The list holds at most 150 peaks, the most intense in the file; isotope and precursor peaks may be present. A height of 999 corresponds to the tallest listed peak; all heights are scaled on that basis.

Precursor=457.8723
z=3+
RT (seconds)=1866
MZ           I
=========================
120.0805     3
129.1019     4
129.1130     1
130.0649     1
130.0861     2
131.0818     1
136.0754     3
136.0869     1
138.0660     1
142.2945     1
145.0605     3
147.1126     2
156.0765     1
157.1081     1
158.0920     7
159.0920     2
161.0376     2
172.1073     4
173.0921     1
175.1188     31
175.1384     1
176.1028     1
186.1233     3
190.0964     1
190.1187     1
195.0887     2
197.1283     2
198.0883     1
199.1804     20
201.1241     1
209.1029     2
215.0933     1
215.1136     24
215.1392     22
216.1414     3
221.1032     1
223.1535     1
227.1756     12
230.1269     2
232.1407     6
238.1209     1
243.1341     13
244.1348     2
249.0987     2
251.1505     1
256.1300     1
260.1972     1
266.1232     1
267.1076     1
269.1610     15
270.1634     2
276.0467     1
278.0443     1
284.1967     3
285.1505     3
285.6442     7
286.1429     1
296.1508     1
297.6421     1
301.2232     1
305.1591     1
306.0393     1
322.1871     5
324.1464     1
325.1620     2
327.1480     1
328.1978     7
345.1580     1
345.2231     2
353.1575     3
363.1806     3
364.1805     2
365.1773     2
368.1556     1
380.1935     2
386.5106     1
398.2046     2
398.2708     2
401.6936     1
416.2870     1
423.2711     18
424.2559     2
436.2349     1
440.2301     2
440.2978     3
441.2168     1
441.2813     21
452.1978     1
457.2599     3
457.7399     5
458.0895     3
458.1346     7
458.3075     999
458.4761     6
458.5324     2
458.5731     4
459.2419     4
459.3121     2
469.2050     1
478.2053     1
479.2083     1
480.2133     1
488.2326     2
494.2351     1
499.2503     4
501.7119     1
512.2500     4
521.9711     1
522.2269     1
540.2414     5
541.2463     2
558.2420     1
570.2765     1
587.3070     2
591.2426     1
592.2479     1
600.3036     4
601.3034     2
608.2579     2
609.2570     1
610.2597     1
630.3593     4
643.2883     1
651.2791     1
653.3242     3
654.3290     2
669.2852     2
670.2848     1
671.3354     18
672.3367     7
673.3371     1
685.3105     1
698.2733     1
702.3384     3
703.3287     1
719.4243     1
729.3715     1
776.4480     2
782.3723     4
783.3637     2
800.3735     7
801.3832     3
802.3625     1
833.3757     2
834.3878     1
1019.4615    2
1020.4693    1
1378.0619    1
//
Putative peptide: SGAHWMDQHFR
Match confidence: 0.99
Runners-up: none
Modified residues: none
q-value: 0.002
Protein match: Glucose-6-phosphate isomerase (GPI, P06744)
Protein positions: 298-308
Taxon: Homo sapiens
Specificity: one end was not made by the enzyme
What each peak is: y1 = 175.12 | y2 = 322.19 | y3(2+) = 230.13 | y4 = 587.31 | y5 = 702.34 | y6 = 833.38 | y7 = 1019.46 | b2 = 145.06 | b4 = 353.16 | y1-18 = 157.11 | y1-17 = 158.09 | y2-17 = 305.16 | y4-17 = 570.28 | y4-17(2+) = 285.64 | y5-17 = 685.31 | y7-17(2+) = 501.71 | b3-18 = 198.09 | a4 = 325.16 | prec-17(3+) = 452.20 | Imm-F = 120.08 | Imm-R = 129.11 | Imm-W = 159.09 | y4-17(2+) 13C = 286.14 | y7 13C = 1020.47

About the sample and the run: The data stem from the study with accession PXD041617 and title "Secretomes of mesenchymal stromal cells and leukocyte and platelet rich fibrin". The specimen is from Homo sapiens. The digestion used trypsin. Precursors were fragmented using HCD; instrument: LTQ Orbitrap Elite.